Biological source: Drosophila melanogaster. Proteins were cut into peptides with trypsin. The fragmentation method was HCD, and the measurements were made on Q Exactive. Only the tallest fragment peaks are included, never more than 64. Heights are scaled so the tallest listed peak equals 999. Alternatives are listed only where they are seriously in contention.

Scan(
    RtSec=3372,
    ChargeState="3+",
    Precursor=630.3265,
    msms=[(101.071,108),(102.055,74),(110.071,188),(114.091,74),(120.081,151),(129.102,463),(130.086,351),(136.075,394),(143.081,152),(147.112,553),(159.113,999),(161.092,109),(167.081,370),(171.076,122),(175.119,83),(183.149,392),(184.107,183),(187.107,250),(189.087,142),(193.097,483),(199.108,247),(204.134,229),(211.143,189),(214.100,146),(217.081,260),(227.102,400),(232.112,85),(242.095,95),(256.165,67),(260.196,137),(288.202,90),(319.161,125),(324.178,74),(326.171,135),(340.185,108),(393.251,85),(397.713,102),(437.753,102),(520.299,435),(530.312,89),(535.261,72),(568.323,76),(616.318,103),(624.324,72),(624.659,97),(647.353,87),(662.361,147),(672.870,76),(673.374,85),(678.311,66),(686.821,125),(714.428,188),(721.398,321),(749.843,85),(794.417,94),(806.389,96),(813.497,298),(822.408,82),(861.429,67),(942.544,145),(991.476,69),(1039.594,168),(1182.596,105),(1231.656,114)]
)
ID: QMSTPIELDDRETLIK (probable, 90%)
Molecular formula: C80H137N21O29S | Theoretical neutral mass: 1887.9612 Da | Precursor error: -1.9 ppm | Explained intensity: 26% | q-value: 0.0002 | Protein match: T-complex protein 1 subunit delta (CCT4, Q9VK69) | Residues: 143-158 | Precursor neutral mass: 1887.958 Da
Ion assignments:
* 147.112 = y1 +K
* 260.196 = y2 +I
* 437.753 = y7(2+)
* 1231.656 = y10 +ELD
* 672.870 = y11(2+) +I
* 721.398 = y12(2+) +P
* 129.102 = y1-H2O
* 130.086 = y1-NH3
* 242.095 = b2-H2O
* 749.843 = b13-H2O(2+)
* 806.389 = b14-H2O(2+)
* 101.071 = a1
* 232.112 = a2
* 624.324 = precursor-H2O(3+)
* 340.185 = internal-PIE
* 102.055 = Imm-E
* 624.659 = precursor-H2O(3+) isotope
* 673.374 = y11(2+) isotope